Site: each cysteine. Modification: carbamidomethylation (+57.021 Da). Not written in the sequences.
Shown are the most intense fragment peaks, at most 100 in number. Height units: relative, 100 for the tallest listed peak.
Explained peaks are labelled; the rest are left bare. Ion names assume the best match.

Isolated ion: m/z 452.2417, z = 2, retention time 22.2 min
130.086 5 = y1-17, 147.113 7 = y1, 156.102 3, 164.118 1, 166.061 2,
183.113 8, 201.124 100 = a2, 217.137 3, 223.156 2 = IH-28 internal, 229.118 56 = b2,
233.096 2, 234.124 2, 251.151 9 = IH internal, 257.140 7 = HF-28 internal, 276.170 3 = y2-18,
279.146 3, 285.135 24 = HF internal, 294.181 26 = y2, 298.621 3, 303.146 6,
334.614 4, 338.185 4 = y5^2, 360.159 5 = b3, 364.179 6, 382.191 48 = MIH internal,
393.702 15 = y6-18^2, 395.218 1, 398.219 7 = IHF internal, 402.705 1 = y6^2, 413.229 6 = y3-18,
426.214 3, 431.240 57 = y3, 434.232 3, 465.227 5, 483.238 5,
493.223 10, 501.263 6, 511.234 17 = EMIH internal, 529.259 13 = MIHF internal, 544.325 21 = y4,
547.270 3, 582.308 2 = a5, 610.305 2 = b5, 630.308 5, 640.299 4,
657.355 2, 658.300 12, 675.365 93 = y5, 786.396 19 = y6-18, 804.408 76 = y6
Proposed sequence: VEMIHFK
Match probability: 0.99
Runners-up: nothing close
Elemental formula: C42H66N10O10S; Monoisotopic mass: 902.4684 Da; Intensity explained: 86%; Cleavages seen: 6 of 6; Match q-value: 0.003; From protein: Stanniocalcin-2 (STC2, O76061); Position in protein: 157-163; Specificity: one end was not made by the enzyme

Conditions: The specimen is from Homo sapiens. Sample conditions: strain: HEK293T; material: recombinant protein purified from conditioned medium; genotype: wild type; protein: FBN1 C-terminal fragment. The enzyme used for digestion was trypsin. Acquisition: HCD on Q Exactive.